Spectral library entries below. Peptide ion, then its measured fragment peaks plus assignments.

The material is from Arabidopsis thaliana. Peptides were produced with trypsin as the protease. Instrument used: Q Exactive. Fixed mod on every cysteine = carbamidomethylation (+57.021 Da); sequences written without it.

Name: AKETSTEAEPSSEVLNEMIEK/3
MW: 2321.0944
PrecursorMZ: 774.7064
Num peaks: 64
383.161 109
391.191 143
401.160 124
446.256 147
462.237 173
520.273 126 y4
556.771 158
565.779 386
575.319 110
578.271 96
597.301 277
649.329 95 y5
667.317 154
690.385 785
708.348 120
723.364 97
736.695 107
744.368 364
747.362 167 b7
763.363 713 y6
765.368 247
768.707 165 precursor-H2O³⁺
800.381 101 b8-H2O
805.402 210
816.360 890
818.386 201 b8
835.433 270
845.426 294
860.407 171
865.401 98
873.416 756
876.451 999 y7
890.429 141
894.415 136 y16-H2O²⁺
903.411 173 y16²⁺
916.436 244
918.449 162
929.428 112 b9-H2O
933.470 132
941.522 98
947.438 718 b9
955.493 128
966.934 269
975.522 492 y8
1001.500 183
1005.513 480
1062.511 258
1069.507 570
1088.011 135
1102.517 168
1104.574 302 y9
1131.518 111 b11
1169.566 124
1191.583 710 y10
1205.626 167
1232.575 370
1269.622 504
1278.619 553 y11
1320.602 275
1333.619 529
1347.605 449 b13
1357.693 198 y12-H2O
1375.666 385 y12
1614.715 202
Match confidence: 0.99

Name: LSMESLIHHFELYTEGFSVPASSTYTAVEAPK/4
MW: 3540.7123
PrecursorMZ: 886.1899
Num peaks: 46
614.352 69 y6
623.319 100
638.331 47
652.329 51 y13-H2O²⁺
661.336 371
663.324 77
690.325 42
715.398 132 y7
719.365 165 b12²⁺
738.376 53
744.368 37
747.830 35
765.329 186
773.394 74
800.900 220 b13²⁺
814.413 76
842.409 199 b14-H2O²⁺
851.417 126 b14²⁺
855.914 78
857.463 71
868.443 45
878.457 208 y8
906.943 127 b15-H2O²⁺
911.467 60 b8
915.946 175 b15²⁺
932.499 101
934.504 143
935.433 68 b16-H2O²⁺
939.460 46
944.450 544 b16²⁺
966.487 52
979.503 123 y9
1003.991 105
1017.984 114 b17²⁺
1052.500 757 b18-H2O²⁺
1061.506 181 b18²⁺
1066.535 126 y10
1102.533 89
1111.555 74
1153.575 272 y11
1168.608 93
1224.615 225 y12
1261.639 157
1321.666 999 y13
1324.631 302 b11
1600.787 346 b13
Match confidence: 0.99

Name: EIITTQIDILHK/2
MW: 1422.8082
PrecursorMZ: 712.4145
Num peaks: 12
484.285 62 y8²⁺
510.342 121 y4
534.809 79 y9²⁺
559.271 62
625.373 201 y5
672.358 82
738.464 309 y6
849.493 137 y7-NH3
866.511 225 y7
967.560 535 y8
1068.607 999 y9
1181.691 546 y10
Match confidence: 0.99